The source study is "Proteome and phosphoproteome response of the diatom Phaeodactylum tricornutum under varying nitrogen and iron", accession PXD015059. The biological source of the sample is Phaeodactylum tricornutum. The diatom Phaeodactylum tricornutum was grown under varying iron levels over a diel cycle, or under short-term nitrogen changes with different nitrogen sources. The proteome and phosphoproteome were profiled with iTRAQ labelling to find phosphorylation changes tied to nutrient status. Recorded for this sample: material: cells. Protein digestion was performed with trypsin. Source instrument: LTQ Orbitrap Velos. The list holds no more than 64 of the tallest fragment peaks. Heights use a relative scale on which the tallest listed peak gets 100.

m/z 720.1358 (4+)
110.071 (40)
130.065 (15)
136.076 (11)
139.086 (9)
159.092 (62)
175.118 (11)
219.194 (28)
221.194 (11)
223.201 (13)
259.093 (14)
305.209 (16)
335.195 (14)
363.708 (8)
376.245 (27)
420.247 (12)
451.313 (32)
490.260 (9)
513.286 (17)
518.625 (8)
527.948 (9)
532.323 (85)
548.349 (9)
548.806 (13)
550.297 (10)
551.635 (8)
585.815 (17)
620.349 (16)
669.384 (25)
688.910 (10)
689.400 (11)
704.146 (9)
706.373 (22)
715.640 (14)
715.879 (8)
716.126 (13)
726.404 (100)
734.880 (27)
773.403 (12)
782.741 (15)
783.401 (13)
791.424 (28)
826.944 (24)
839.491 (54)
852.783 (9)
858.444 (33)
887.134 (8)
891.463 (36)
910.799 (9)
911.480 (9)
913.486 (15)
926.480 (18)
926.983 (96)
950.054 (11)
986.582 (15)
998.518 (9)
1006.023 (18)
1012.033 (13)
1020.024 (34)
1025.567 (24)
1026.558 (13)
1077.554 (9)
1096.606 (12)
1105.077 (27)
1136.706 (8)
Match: (itraq8)-AGPM(diox)NK(itraq8)GDGIAEAWLGHPIFR
Est. probability: 0.85
Other contenders: nothing close
PTMs: an iTRAQ 8-plex tag on the N-terminus, dioxidation on M4 and an iTRAQ 8-plex tag on K6; Elemental formula: C115[13C]14H201N35[15N]2O35S; Cleavages seen: 16 of 20; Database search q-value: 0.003; Protein: Photosystem II CP47 reaction center protein (psbB, A0A6B9XNA4); Organism: Phaeodactylum tricornutum; Neutral mass: 2876.514 Da
Marked peaks: 110.07 (imm H); 159.09 (imm W); 175.12 (y1); 305.21 (whole tag); 335.20 (y5 2+); 363.71 (y6 2+); 376.25 (b1); 420.25 (y7 2+); 513.29 (y8 2+); 527.95 (y14 3+); 532.32 (y4); 548.81 (y9 2+); 620.35 (b6 2+); 669.38 (y5); 706.37 (b8 2+); 715.64 (precursor-H2O 4+); 715.88 (precursor-NH3 4+); 716.13 (precursor-NH3 4+ isotope); 726.40 (y6); 734.88 (b9 2+); 782.74 (b17 3+); 783.40 (y18 3+); 791.42 (b10 2+); 826.94 (b11 2+); 839.49 (y7); 852.78 (b19 3+); 891.46 (b12 2+); 926.98 (b13 2+); 1020.02 (b14 2+); 1025.57 (y8); 1096.61 (y9); 1105.08 (b16 2+)